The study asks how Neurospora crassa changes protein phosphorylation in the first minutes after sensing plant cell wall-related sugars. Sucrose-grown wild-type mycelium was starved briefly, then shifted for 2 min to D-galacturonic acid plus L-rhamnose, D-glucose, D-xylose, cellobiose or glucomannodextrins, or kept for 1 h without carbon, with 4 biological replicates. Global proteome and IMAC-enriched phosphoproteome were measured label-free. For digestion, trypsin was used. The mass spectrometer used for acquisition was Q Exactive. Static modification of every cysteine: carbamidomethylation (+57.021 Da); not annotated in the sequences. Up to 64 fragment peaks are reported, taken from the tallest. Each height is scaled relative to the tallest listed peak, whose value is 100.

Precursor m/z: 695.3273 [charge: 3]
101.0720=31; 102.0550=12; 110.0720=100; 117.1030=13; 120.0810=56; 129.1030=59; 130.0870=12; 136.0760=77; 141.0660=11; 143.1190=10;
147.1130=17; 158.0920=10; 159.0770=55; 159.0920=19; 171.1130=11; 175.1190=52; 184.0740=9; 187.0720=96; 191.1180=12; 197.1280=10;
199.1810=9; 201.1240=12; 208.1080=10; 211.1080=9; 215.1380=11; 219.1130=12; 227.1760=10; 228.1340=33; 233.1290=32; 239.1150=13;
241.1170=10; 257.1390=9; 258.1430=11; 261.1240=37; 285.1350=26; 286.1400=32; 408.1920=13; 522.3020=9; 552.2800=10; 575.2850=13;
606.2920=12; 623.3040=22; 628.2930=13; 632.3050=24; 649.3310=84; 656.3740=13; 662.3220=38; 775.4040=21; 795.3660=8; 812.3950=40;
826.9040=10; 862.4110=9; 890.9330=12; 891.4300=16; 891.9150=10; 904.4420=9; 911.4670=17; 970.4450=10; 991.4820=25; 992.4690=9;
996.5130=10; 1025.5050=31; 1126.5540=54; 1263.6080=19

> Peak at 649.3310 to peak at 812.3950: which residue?
The distance between the peaks is 163.0640, which fits the residue mass of tyrosine (Y), 163.0633.

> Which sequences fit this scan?
DAVQPYFHTNVYPTFER
Chance of being right: 90%
Next best: none found

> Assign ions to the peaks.
| m/z | ion |
|---|---|
| 175.1190 | y1 |
| 552.2800 | y4 |
| 649.3310 | y5 |
| 812.3950 | y6 |
| 911.4670 | y7 |
| 1025.5050 | y8 |
| 1126.5540 | y9 |
| 1263.6080 | y10 |
| 632.3050 | y10++ |
| 187.0720 | b2 |
| 286.1400 | b3 |
| 158.0920 | y1-NH3 |
| 795.3660 | y6-NH3 |
| 623.3040 | y10-H2O++ |
| 826.9040 | y13-H2O++ |
| 628.2930 | b11-NH3++ |
| 159.0770 | a2 |
| 258.1430 | a3 |
| 143.1190 | int(AV-CO) |
| 171.1130 | int(AV) |
| 228.1340 | int(VQ) |
| 233.1290 | int(PY-CO) |
| 239.1150 | int(HT) |
| 257.1390 | int(FH-CO) |
| 261.1240 | int(PY) |
| 285.1350 | int(FH) |
| 408.1920 | int(PYF) |
| 101.0720 | Q immonium |
| 102.0550 | E immonium |
| 110.0720 | H immonium |
| 120.0810 | F immonium |
| 136.0760 | Y immonium |

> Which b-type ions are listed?
b2 and b3.